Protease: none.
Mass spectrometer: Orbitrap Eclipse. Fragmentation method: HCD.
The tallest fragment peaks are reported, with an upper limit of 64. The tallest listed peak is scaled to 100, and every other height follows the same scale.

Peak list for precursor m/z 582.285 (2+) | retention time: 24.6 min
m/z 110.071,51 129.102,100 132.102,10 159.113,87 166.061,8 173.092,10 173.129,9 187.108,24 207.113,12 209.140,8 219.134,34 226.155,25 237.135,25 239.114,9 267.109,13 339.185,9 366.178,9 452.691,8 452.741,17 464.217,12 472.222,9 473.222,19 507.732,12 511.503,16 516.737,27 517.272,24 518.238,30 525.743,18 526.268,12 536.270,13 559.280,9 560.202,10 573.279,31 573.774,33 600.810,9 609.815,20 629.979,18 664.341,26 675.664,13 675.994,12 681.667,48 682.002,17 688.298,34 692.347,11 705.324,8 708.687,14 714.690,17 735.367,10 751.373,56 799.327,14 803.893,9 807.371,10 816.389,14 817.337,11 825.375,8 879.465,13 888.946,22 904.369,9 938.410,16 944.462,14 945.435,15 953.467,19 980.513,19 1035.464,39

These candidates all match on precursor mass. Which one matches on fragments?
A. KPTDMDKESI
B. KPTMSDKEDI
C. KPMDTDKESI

Answer: C
b and y ions matched to peaks: 12 for A, 6 for B and 14 for C.

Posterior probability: 99%
Ion assignments: 132.102 = y1; 219.134 = y2; 226.155 = b2; 339.185 = b3-H2O; 464.217 = b8-H2O++; 472.222 = b4; 473.222 = b8++; 507.732 = b9-H2O++; 516.737 = b9++; 518.238 = y9++; 560.202 = PMDTD internal; 573.774 = prec-NH3++; 688.298 = b6; 692.347 = y6; 807.371 = y7; 816.389 = b7; 938.410 = y8; 945.435 = b8; 1035.464 = y9